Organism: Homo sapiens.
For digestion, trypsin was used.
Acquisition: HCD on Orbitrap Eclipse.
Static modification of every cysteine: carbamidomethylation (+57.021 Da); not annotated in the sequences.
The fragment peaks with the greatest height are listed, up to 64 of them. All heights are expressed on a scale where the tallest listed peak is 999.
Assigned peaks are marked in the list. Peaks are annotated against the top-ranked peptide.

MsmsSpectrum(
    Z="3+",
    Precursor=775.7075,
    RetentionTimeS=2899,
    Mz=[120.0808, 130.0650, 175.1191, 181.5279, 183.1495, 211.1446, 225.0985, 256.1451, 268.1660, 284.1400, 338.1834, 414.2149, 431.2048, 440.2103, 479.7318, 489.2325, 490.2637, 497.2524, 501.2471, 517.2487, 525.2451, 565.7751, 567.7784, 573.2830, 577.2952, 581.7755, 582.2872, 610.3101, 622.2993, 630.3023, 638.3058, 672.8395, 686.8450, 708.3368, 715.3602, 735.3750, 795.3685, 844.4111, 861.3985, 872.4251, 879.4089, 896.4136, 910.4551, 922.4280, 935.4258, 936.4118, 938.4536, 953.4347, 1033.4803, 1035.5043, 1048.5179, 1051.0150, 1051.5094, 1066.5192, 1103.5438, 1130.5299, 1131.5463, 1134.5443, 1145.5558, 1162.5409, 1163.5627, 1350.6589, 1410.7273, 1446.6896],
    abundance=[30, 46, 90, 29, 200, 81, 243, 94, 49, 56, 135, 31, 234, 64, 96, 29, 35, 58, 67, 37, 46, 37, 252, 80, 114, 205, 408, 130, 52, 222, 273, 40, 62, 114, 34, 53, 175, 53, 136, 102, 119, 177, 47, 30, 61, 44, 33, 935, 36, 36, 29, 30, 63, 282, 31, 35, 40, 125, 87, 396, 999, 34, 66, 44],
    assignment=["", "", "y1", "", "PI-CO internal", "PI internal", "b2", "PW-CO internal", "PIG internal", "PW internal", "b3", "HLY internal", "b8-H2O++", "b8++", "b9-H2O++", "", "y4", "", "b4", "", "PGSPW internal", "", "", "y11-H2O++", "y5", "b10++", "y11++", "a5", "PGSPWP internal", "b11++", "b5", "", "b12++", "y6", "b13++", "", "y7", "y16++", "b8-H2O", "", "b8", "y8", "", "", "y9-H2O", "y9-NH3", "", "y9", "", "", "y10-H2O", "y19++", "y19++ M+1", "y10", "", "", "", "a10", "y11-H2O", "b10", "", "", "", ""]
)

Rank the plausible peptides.
- SHLYHPGSPWPIGTSMSLSDR (confidence 99%)

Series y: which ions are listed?
y1, y4, y5, y6, y7, y8, y9, y10, y11, y16 and y19.

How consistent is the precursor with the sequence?
Error -0.1 ppm vs. calculated m/z 775.7075.

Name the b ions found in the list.
b2, b3, b4, b5, b8, b10, b11, b12 and b13.